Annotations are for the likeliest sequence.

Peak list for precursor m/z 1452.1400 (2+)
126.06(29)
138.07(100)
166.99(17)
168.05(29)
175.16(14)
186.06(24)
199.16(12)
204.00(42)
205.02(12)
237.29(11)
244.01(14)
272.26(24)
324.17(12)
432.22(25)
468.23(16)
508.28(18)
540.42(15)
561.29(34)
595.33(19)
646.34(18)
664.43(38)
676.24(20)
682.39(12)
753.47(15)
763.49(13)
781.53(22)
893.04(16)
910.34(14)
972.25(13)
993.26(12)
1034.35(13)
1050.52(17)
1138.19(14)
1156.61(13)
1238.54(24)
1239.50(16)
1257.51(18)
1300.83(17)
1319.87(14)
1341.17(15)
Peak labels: no assignments
Sequence: no peptide assigned
Neutral mass: 2902.265 Da

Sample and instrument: The sample was obtained from Mus musculus. MS used: Orbitrap Fusion Lumos. Fragment masses are of low resolution, good to about 0.5 m/z.